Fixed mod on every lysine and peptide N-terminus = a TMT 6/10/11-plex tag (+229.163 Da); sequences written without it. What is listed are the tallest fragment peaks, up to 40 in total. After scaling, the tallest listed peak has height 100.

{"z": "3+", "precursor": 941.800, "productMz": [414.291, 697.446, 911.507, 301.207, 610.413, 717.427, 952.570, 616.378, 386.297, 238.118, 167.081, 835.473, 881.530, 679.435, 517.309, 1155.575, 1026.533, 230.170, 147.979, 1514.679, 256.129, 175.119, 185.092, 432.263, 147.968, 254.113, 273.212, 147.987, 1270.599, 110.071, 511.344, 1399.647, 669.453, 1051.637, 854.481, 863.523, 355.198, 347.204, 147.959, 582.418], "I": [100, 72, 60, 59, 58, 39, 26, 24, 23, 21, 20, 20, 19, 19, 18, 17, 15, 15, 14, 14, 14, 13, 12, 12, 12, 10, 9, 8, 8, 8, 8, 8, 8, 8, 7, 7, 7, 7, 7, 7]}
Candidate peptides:
#1 AIPVSPSAVEEDEDEDGHTVVATAR - very strong
Chemical formula: C116[13C]4H192N31[15N]O46; Calculated monoisotopic mass: 2822.3773 Da; Bonds covered: 20 of 24; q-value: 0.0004; Measured neutral mass: 2822.378 Da; Order not shown by the fragments: P6-S7, V21-A22, T23-A24
Fragment assignments: 175.12 y1 +R | 347.20 y3 +TA | 517.31 y5 +VA | 616.38 y6 +V | 717.43 y7 +T | 854.48 y8 +H | 911.51 y9 +G | 1026.53 y10 +D | 1155.58 y11 +E | 1270.60 y12 +D | 1399.65 y13 +E | 1514.68 y14 +D | 301.21 b1 +A | 414.29 b2 +I | 511.34 b3 +P | 610.41 b4 +V | 697.45 b5 +S | 881.53 b7 +PS | 952.57 b8 +A | 1051.64 b9 +V | 679.44 b5-H2O | 863.52 b7-H2O | 273.21 a1 | 386.30 a2 | 582.42 a4 | 669.45 a5 | 167.08 internal SP-H2O | 185.09 internal SP | 238.12 internal PSA-H2O | 256.13 internal PSA | 355.20 internal PSAV | 110.07 imm(H) | 230.17 cleaved tag

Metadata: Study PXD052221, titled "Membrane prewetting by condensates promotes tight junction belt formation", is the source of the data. Species sampled: Canis lupus familiaris. Experimental condition: strain: MDCK-II. Proteolytic enzyme: trypsin. Acquisition instrument: Orbitrap Fusion Lumos.